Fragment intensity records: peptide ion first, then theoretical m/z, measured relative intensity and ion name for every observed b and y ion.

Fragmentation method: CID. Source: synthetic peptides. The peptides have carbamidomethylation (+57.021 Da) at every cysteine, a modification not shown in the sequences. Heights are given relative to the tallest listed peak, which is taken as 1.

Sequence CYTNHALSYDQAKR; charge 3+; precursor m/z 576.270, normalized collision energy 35
175.119 <0.03> y(1)
251.658 <0.05> y(4)^2
303.214 <0.02> y(2)
309.172 <0.03> y(5)^2
324.101 <0.09> b(2)
338.629 <0.06> b(5)^2
374.251 <0.14> y(3)
390.704 <0.05> y(6)^2
425.149 <0.05> b(3)
430.690 <0.03> b(7)^2
434.220 <0.12> y(7)^2
490.762 <0.08> y(8)^2
502.310 <0.10> y(4)
526.280 <0.14> y(9)^2
539.192 <0.06> b(4)
555.737 <0.05> b(9)^2
594.810 <0.13> y(10)^2
613.251 <0.03> b(10)^2
617.337 <0.13> y(5)
651.831 <0.13> y(11)^2
676.251 <0.04> b(5)
677.280 <0.04> b(11)^2
702.355 <1.00> y(12)^2
712.799 <0.02> b(12)^2
747.288 <0.04> b(6)
776.846 <0.02> b(13)^2
780.400 <0.07> y(6)
783.887 <0.10> y(13)^2
860.372 <0.05> b(7)
867.432 <0.16> y(7)
947.404 <0.04> b(8)
980.516 <0.06> y(8)
1051.553 <0.02> y(9)
1225.494 <0.02> b(10)

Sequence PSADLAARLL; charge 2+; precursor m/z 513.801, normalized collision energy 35
185.092 <0.15> b(2)
245.186 <0.03> y(2)
256.129 <0.03> b(3)
371.156 <0.20> b(4)
391.711 <0.69> b(8)^2
401.287 <0.35> y(3)
421.758 <0.06> y(8)^2
448.253 <1.00> b(9)^2
472.324 <0.20> y(4)
484.240 <0.11> b(5)
543.361 <0.38> y(5)
555.277 <0.07> b(6)
626.314 <0.02> b(7)
656.445 <0.23> y(6)
771.472 <0.17> y(7)
782.416 <0.11> b(8)
842.509 <0.27> y(8)
895.500 <0.16> b(9)
929.541 <0.15> y(9)

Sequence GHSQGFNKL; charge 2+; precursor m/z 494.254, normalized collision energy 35
195.088 <0.70> b(2)
234.104 <0.15> b(5)^2
260.197 <0.15> y(2)
282.120 <0.15> b(3)
374.240 <0.12> y(3)
410.178 <0.15> b(4)
428.707 <0.30> b(8)^2
465.743 <0.12> y(8)^2
467.200 <0.22> b(5)
521.308 <0.05> y(4)
578.330 <0.20> y(5)
614.268 <0.38> b(6)
706.388 <0.35> y(6)
728.311 <0.50> b(7)
793.420 <1.00> y(7)
856.406 <0.12> b(8)

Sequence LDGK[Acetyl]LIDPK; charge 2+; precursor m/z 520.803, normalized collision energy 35
229.118 <0.07> b(2)
244.166 <0.82> y(2)
285.168 <0.01> b(5)^2
341.710 <0.02> b(6)^2
359.193 <0.31> y(3)
406.747 <0.04> y(7)^2
456.245 <0.10> b(4)
472.277 <0.11> y(4)
569.329 <0.10> b(5)
585.361 <0.17> y(5)
682.413 <0.22> b(6)
755.466 <0.02> y(6)
797.440 <1.00> b(7)
812.488 <0.22> y(7)
927.515 <0.04> y(8)

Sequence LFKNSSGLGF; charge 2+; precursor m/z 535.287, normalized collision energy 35
166.086 <0.16> y(1)
223.108 <0.36> y(2)
261.160 <0.23> b(2)
336.192 <0.04> y(3)
389.255 <0.04> b(3)
393.213 <0.07> y(4)
424.237 <0.05> b(8)^2
452.748 <0.18> b(9)^2
478.745 <0.07> y(9)^2
480.245 <0.10> y(5)
503.298 <0.10> b(4)
567.277 <0.04> y(6)
590.330 <0.08> b(5)
677.362 <0.09> b(6)
681.320 <0.11> y(7)
734.383 <0.07> b(7)
809.415 <1.00> y(8)
847.467 <0.56> b(8)
904.489 <0.20> b(9)
956.484 <0.11> y(9)

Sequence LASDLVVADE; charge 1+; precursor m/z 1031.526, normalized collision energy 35
387.187 <0.07> b(4)
433.193 <0.02> y(4)
500.271 <0.08> b(5)
532.261 <0.08> y(5)
599.340 <0.79> b(6)
645.345 <0.03> y(6)
698.408 <1.00> b(7)
760.372 <0.02> y(7)
769.445 <0.98> b(8)
847.404 <0.09> y(8)
884.472 <0.93> b(9)

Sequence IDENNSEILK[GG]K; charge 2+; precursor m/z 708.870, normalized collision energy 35
229.118 <0.08> b(2)
358.161 <0.07> b(3)
389.251 <0.47> y(2)
472.204 <0.06> b(4)
473.272 <0.05> y(7)^2
502.335 <0.64> y(3)
530.293 <0.07> y(8)^2
586.247 <0.53> b(5)
594.815 <0.67> y(9)^2
615.419 <0.48> y(4)
635.817 <0.03> b(10)^2
652.328 <1.00> y(10)^2
673.279 <0.04> b(6)
744.461 <0.31> y(5)
802.321 <0.08> b(7)
831.493 <0.53> y(6)
915.405 <0.12> b(8)
945.536 <0.30> y(7)
1028.490 <0.10> b(9)
1059.579 <0.28> y(8)
1188.622 <0.09> y(9)
1270.627 <0.31> b(10)
1303.649 <0.05> y(10)

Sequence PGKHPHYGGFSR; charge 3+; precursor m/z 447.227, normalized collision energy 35
155.081 <0.05> b(2)
175.119 <0.04> y(1)
210.621 <0.01> b(4)^2
233.624 <0.03> y(4)^2
259.148 <0.02> b(5)^2
262.151 <0.02> y(2)
283.176 <0.36> b(3)
327.677 <0.50> b(6)^2
343.666 <0.09> y(6)^2
409.219 <0.55> y(3)
412.196 <0.37> y(7)^2
420.235 <0.22> b(4)
437.720 <0.20> b(8)^2
460.722 <0.59> y(8)^2
466.241 <0.14> y(4)
517.288 <0.06> b(5)
523.262 <0.77> y(5)
529.252 <0.55> y(9)^2
539.765 <0.15> b(10)^2
583.281 <0.12> b(11)^2
593.299 <0.21> y(10)^2
621.810 <1.00> y(11)^2
654.347 <0.07> b(6)
686.326 <0.86> y(6)
823.385 <0.17> y(7)
920.437 <0.15> y(8)

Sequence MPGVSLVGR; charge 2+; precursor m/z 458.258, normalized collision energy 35
175.119 <0.01> y(1)
229.101 <0.05> b(2)
232.140 <0.04> y(2)
286.122 <0.04> b(3)
331.209 <0.06> y(3)
385.190 <0.17> b(4)
392.737 <1.00> y(8)^2
444.293 <0.08> y(4)
472.222 <0.01> b(5)
531.325 <0.53> y(5)
585.307 <0.02> b(6)
630.393 <0.05> y(6)
684.375 <0.01> b(7)
687.415 <0.32> y(7)
784.468 <0.30> y(8)